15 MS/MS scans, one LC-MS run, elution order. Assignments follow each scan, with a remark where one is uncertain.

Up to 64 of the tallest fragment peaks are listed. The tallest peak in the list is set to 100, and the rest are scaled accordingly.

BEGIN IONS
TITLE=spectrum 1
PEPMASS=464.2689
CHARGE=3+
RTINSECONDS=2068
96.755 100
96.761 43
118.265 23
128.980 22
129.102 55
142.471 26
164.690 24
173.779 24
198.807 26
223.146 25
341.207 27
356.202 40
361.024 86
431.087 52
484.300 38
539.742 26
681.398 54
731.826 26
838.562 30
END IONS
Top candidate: RQAKPEPPRPSK (strong, 90%)
Interpreted peaks: 129.102 y1-H2O, 681.398 y6, 356.202 b3, 484.300 b4, 341.207 y6++

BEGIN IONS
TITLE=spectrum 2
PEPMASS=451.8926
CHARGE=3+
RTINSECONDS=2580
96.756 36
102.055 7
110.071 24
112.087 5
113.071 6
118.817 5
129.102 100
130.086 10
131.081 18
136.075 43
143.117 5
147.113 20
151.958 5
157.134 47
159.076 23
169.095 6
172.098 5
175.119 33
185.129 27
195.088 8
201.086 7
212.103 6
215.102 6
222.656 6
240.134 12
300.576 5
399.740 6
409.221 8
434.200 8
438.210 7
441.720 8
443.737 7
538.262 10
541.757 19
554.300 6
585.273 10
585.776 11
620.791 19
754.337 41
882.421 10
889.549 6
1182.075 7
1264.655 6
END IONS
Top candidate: IASAEKSEEAYR (very strong, 99%)
Interpreted peaks: 157.134 a2, 136.075 immonium Y, 754.337 y6, 175.119 y1, 185.129 b2, 159.076 AS internal, 620.791 y11++, 541.757 y9++, 131.081 AS-CO internal, 585.776 y10++ isotope, 585.273 y10++, 882.421 y7, 538.262 y4, 441.720 y7++, 409.221 y3, 201.086 AE internal, 102.055 immonium E, 112.087 immonium R-NH3

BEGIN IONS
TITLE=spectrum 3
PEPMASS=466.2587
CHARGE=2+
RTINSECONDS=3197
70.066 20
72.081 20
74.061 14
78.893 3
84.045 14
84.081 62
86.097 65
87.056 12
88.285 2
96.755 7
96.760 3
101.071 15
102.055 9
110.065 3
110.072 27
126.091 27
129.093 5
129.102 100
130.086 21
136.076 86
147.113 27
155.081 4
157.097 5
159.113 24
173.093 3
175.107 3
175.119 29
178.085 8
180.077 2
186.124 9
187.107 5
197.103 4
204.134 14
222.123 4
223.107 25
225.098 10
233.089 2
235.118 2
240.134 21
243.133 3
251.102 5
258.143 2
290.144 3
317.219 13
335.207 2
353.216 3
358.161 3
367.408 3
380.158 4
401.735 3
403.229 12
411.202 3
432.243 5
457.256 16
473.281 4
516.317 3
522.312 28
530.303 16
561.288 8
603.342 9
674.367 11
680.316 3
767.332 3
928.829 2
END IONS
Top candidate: EKLEDLGK (very strong, 99%)
Interpreted peaks: 129.102 y1-H2O, 86.097 immonium L/I, 84.081 immonium K-NH3, 147.113 y1, 130.086 y1-NH3, 240.134 b2-H2O, 457.256 prec-H2O++, 204.134 y2, 84.045 immonium E-H2O, 317.219 y3, 674.367 y6, 186.124 y2-H2O, 102.055 a1, 561.288 y5, 432.243 y4, 187.107 y2-NH3, 358.161 LED internal, 401.735 y7++, 353.216 b3-H2O, 258.143 b2

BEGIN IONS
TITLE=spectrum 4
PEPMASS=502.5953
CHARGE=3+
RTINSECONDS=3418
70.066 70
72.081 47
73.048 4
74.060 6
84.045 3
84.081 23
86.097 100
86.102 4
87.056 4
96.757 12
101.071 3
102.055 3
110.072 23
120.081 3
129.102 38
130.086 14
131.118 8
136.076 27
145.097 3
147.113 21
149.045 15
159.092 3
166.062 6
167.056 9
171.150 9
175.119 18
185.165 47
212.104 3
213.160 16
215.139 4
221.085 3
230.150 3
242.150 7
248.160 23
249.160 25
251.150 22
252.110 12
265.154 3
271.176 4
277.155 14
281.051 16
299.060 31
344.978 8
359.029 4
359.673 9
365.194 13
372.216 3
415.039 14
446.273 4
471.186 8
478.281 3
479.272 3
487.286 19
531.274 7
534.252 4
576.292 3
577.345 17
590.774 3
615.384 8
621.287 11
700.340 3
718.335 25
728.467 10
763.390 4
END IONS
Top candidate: VIIHNPNPSGNDTK (very strong, 99%)
Interpreted peaks: 86.097 immonium L/I, 70.066 immonium P, 72.081 immonium V, 185.165 a2, 129.102 y1-H2O, 718.335 y7, 110.072 immonium H, 84.081 immonium K-NH3, 248.160 y2, 251.150 IH internal, 147.113 y1, 577.345 b5, 213.160 b2, 130.086 y1-NH3, 365.194 IHN internal, 252.110 HN internal, 621.287 y6, 359.673 y7++, 471.186 PSGND internal, 74.060 y1++, 87.056 immonium N, 534.252 y5, 212.104 NP internal, 230.150 y2-H2O, 590.774 y11++

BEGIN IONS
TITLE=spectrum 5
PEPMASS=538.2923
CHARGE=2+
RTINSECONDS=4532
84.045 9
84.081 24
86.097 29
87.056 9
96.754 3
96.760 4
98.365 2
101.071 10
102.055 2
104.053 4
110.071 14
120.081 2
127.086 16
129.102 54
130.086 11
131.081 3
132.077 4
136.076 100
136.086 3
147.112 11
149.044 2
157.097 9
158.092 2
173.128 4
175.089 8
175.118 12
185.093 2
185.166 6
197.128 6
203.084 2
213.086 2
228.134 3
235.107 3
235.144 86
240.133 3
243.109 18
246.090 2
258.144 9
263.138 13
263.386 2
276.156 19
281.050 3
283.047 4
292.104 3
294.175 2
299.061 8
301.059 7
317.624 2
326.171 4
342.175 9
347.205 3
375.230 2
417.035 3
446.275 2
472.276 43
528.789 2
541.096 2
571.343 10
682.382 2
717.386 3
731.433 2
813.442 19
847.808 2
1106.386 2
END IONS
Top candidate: YVNQVPVEK (very strong, 99%)
Interpreted peaks: 136.076 immonium Y, 235.144 a2, 129.102 y1-H2O, 472.276 y4, 84.081 immonium K-NH3, 276.156 y2, 813.442 y7, 243.109 NQ internal, 263.138 b2, 147.112 y1, 130.086 y1-NH3, 101.071 immonium Q, 571.343 y5, 84.045 immonium E-H2O, 342.175 VNQ internal, 87.056 immonium N, 258.144 y2-H2O, 197.128 VP internal, 326.171 PVE internal, 228.134 QV internal, 682.382 y6-NH3, 102.055 immonium E

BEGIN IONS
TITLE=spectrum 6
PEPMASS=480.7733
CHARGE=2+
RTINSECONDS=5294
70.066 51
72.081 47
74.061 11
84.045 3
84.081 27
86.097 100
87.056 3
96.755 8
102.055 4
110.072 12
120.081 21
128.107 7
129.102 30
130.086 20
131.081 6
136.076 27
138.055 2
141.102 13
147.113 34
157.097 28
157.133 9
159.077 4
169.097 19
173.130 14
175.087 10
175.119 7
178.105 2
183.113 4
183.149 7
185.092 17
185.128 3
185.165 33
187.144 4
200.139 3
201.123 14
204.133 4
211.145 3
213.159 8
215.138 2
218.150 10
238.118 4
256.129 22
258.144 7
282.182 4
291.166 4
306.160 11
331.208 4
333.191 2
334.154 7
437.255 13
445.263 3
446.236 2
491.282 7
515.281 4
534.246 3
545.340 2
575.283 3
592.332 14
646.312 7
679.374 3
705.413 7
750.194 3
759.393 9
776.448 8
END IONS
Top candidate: SPAITSLSGK (very strong, 99%)
Interpreted peaks: 86.097 immonium L/I, 70.066 immonium P, 147.113 y1, 129.102 y1-H2O, 157.097 a2, 84.081 immonium K-NH3, 256.129 b3, 130.086 y1-NH3, 169.097 PA internal, 185.092 b2, 201.123 SL internal, 173.130 SL-CO internal, 592.332 y6, 141.102 PA-CO internal, 437.255 y9++, 74.061 immonium T, 157.133 AI-CO internal, 776.448 y8, 705.413 y7, 258.144 LSG internal, 491.282 y5, 183.113 SL-H2O internal, 291.166 y3, 238.118 b3-H2O, 187.144 IT-CO internal, 282.182 PAI internal, 204.133 y2, 185.128 AI internal, 215.138 IT internal

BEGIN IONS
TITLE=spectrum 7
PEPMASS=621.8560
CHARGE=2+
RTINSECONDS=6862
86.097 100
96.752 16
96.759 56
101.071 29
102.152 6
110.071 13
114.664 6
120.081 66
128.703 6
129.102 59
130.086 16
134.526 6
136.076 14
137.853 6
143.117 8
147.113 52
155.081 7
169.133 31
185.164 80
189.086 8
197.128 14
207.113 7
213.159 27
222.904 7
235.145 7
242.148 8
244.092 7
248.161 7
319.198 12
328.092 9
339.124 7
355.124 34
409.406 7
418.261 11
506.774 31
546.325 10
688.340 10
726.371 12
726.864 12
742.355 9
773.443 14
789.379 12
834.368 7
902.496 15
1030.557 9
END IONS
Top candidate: VLQENIQVATK (very strong, 99%)
Interpreted peaks: 86.097 immonium L/I, 185.164 a2, 129.102 y1-H2O, 147.113 y1, 506.774 y9-H2O++, 101.071 immonium Q, 213.159 b2, 130.086 y1-NH3, 902.496 y8, 773.443 y7, 319.198 y3, 418.261 y4, 546.325 y5, 1030.557 y9, 242.148 LQ internal, 248.161 y2, 244.092 EN internal

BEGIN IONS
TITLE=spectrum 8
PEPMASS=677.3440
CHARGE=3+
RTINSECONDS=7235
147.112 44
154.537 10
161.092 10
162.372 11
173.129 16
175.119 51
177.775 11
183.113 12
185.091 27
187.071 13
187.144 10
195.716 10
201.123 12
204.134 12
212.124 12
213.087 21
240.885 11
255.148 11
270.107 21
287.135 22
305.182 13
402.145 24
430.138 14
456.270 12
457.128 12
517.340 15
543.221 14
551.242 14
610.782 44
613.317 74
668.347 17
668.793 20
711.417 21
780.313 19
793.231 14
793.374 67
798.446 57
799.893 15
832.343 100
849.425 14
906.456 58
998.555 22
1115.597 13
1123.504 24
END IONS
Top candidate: GRDESTGEVTSLSGHLVGTK (strong, 90%)
Interpreted peaks: 832.343 b8, 798.446 y8, 147.112 y1, 998.555 y10, 711.417 y7, 517.340 y5, 551.242 b11-H2O++, 305.182 y3, 456.270 y9++

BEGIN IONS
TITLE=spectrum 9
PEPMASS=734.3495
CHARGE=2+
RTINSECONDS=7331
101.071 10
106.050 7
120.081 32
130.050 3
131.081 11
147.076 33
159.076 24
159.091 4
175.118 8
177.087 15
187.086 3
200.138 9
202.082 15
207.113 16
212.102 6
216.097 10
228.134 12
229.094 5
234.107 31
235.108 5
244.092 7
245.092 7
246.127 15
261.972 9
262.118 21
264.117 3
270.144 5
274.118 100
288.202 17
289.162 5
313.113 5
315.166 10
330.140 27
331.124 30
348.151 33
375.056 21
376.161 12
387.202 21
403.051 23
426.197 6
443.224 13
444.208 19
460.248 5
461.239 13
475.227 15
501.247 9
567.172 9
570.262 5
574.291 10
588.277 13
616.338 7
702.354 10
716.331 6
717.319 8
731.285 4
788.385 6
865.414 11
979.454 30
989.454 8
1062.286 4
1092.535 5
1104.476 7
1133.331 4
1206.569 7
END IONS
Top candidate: FNNINYQVGENR (very strong, 99%)
Interpreted peaks: 120.081 immonium F, 979.454 y8, 262.118 b2, 475.227 y4, 376.161 b3, 865.414 y7, 101.071 immonium Q, 574.291 y5, 702.354 y6, 175.118 y1, 1206.569 y10, 245.092 b2-NH3, 289.162 y2, 1092.535 y9

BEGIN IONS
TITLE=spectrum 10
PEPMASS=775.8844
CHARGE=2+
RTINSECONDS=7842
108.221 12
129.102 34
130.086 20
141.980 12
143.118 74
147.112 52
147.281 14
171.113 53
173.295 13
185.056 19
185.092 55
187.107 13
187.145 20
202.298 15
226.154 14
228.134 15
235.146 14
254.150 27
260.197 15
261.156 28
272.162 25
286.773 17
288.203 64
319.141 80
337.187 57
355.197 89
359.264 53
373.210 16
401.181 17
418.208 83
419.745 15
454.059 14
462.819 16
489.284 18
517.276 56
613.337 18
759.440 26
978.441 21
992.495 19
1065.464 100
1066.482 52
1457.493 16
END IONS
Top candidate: GLTTLSSSLNSNDNK (very strong, 99%)
Interpreted peaks: 1065.464 y10, 355.197 b4-H2O, 143.118 a2, 171.113 b2, 147.112 y1, 129.102 y1-H2O, 261.156 y2, 254.150 b3-H2O, 272.162 b3, 978.441 y9, 130.086 y1-NH3, 373.210 b4

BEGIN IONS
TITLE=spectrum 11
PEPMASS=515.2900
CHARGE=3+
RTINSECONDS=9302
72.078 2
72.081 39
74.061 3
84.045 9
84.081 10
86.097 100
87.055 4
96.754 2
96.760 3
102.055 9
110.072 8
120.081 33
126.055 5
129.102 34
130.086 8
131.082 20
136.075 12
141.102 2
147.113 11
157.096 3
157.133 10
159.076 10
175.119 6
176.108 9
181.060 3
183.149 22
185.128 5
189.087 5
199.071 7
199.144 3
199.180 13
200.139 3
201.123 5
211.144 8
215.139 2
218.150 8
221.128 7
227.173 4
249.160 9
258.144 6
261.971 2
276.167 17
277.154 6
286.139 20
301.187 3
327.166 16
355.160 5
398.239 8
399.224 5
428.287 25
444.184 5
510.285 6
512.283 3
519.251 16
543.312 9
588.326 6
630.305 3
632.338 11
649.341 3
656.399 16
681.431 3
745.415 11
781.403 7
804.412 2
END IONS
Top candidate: SAPLGVSAVLHNPPGK (very strong, 99%)
Interpreted peaks: 86.097 immonium L/I, 72.081 immonium V, 129.102 y1-H2O, 131.082 a2, 147.113 y1, 159.076 b2, 84.081 immonium K-NH3, 130.086 y1-NH3, 398.239 y4, 110.072 immonium H, 588.326 y12++, 258.144 VSA internal, 510.285 y10++, 87.055 immonium N, 512.283 y5, 649.341 y6, 74.061 y1++, 301.187 y3
Likely also present: DGIILGADTR [z=2] - 175.119 y1, 276.167 y2, 286.139 b3, 399.224 b4, 519.251 y5, 632.338 y6, 745.415 y7

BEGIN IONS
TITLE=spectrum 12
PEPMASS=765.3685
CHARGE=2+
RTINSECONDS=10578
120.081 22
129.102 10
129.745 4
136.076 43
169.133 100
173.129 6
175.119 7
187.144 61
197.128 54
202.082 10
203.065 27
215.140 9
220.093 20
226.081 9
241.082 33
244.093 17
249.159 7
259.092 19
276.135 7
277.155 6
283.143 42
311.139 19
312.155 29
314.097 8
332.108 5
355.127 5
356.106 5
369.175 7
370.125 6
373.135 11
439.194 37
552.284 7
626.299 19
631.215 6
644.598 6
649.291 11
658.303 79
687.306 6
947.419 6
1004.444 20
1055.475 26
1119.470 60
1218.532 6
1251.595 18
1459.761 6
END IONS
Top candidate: TIPVDGPYM[Oxidation]TYTR (very strong, 99%)
Interpreted peaks: 658.303 y11++, 187.144 a2, 1119.470 y9, 197.128 b2-H2O, 136.076 immonium Y, 312.155 PVD internal, 1055.475 y9-CH4SO, 1004.444 y8, 626.299 y11-CH4SO++, 1251.595 y11-CH4SO, 649.291 y11-H2O++, 215.140 b2, 369.175 PVDG internal, 175.119 y1, 1218.532 y10, 947.419 y7, 687.306 y5

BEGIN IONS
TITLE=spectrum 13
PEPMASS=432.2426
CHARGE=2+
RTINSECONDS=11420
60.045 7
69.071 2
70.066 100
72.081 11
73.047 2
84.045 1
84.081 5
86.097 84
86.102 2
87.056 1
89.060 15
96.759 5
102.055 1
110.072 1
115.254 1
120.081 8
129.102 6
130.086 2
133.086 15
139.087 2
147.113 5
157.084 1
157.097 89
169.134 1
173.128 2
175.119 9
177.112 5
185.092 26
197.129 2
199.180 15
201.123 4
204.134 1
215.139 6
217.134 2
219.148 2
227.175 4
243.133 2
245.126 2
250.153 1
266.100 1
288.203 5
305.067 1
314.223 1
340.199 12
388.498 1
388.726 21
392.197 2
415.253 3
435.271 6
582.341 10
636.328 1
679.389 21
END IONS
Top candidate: SPPFFLR (very strong, 99%)
Interpreted peaks: 70.066 immonium P, 157.097 a2, 86.097 immonium L/I, 185.092 b2, 388.726 y6++, 679.389 y5, 340.199 y5++, 582.341 y4, 175.119 y1, 120.081 immonium F, 60.045 a1, 435.271 y3, 288.203 y2, 217.134 PF-CO internal, 392.197 PFF internal, 245.126 PF internal

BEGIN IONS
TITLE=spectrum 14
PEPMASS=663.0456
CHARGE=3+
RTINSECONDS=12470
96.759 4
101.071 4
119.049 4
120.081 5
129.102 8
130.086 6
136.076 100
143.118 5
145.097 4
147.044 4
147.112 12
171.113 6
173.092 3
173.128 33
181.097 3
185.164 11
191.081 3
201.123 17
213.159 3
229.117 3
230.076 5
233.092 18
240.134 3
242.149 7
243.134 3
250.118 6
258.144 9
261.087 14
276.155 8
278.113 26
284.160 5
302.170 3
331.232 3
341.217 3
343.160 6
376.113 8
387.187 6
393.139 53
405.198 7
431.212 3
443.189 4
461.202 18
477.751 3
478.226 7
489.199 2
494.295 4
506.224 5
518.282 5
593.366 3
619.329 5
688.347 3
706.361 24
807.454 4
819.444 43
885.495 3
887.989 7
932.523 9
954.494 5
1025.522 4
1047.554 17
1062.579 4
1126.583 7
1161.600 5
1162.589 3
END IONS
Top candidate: IVGPLTPRPASPLPSDLEK (weak, 60%)
Interpreted peaks: 147.112 y1, 185.164 a2, 258.144 y2-H2O, 276.155 y2, 129.102 y1-H2O, 887.989 y17++, 130.086 y1-NH3, 688.347 y6, 213.159 b2
Likely also present: YNDIISTLEEK [z=2] - 278.113 b2, 393.139 b3, 405.198 y3, 506.224 b4, 518.282 y4, 619.329 y5, 706.361 y6, 819.444 y7, 932.523 y8, 1047.554 y9, 1161.600 y10

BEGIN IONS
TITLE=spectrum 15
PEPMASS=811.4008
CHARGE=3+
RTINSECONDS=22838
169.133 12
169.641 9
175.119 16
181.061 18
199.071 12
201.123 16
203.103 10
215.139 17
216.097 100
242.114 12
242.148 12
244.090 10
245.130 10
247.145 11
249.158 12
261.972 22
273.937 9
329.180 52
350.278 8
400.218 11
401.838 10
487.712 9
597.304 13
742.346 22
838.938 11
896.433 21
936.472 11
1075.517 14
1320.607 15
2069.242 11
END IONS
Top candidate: SQLALEVEIENMGGHLNAYTSR (strong, 90%)
Interpreted peaks: 216.097 b2, 329.180 b3, 175.119 y1, 1320.607 y12, 1075.517 y10, 597.304 y5, 242.148 QL internal, 199.071 b2-NH3, 400.218 b4

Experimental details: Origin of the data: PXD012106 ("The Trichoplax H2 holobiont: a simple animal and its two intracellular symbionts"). Sample species: Trichoplax sp. H2. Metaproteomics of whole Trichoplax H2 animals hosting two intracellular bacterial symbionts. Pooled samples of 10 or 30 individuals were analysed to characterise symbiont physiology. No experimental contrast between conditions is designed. Recorded for this sample: material: whole animals. The sample was digested using trypsin. Measured on Q Exactive (HCD).